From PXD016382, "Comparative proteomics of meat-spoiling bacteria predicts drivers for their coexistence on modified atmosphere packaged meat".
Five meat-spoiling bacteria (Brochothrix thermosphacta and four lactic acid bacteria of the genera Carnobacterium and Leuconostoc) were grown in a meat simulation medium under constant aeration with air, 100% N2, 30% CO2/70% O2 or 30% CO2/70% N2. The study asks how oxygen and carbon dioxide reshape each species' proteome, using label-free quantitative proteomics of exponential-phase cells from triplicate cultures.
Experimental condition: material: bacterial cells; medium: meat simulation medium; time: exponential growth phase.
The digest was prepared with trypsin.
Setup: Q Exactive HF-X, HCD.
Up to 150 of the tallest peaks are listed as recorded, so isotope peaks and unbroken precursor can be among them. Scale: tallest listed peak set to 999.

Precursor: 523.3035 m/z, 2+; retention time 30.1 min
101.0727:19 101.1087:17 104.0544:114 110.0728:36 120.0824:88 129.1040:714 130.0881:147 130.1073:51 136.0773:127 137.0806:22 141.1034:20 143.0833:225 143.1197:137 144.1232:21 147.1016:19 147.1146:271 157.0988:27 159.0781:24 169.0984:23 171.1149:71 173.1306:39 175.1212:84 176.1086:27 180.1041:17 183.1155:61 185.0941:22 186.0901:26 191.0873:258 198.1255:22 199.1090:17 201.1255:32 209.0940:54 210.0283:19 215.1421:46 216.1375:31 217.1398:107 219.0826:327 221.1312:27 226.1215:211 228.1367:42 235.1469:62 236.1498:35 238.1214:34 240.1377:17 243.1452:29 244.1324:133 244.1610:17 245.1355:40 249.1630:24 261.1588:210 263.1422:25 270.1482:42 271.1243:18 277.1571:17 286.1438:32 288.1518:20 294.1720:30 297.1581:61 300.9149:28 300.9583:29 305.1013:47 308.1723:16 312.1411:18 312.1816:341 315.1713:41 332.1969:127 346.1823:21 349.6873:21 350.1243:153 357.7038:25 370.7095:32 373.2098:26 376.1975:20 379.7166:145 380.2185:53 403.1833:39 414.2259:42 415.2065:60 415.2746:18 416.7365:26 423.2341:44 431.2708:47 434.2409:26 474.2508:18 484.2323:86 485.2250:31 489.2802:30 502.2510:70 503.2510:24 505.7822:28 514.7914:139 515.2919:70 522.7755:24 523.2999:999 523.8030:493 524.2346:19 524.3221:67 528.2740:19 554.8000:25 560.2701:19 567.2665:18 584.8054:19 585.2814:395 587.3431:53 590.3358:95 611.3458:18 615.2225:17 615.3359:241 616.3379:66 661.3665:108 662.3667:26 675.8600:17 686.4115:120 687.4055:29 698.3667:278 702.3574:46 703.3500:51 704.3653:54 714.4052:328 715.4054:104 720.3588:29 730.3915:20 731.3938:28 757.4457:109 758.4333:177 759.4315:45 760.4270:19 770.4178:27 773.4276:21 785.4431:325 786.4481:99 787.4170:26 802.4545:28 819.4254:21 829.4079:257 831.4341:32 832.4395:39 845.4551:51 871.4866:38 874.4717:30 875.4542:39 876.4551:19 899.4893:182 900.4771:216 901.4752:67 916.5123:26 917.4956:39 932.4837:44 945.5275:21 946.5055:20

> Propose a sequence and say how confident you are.
MRDVIVANK
Certainty: 0.99

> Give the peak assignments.
523.2999 p++ | 129.1040 y1-H2O+ | 523.8030 p++ isotope | 714.4052 b6+ | 785.4431 b7+ | 147.1146 y1+ | 615.3359 b5+ | 261.1588 y2+ | 899.4893 b8+ | 130.0881 y1-NH3+ | 514.7914 p-NH3++ | 244.1324 y2-NH3+ | 332.1969 y3+ | 686.4115 a6+ | 104.0544 immonium M | 757.4457 a7+ | 715.4054 b6+ isotope | 786.4481 b7+ isotope | 502.2510 b4+ | 515.2919 p-NH3++ isotope | 616.3379 b5+ isotope | 587.3431 a5+ | 130.1073 y1-H2O+ isotope | 431.2708 y4+ | 315.1713 y3-NH3+ | 245.1355 y2-NH3+ isotope | 403.1833 b3+ | 871.4866 a8+ | 216.1375 y4++ | 485.2250 b4-NH3+ | 357.7038 b6++ | 503.2510 b4+ isotope | 288.1518 b2+ | 271.1243 b2-NH3+ | 101.1087 immonium K | 308.1723 b5++
Likely interfering peptide: SMMITGDHR (2+, m/z 524.25): 175.1212 y1+ | 219.0826 b2+ | 312.1816 y2+ | 350.1243 b3+ | 484.2323 y4+ | 585.2814 y5+ | 698.3667 y6+ | 829.4079 y7+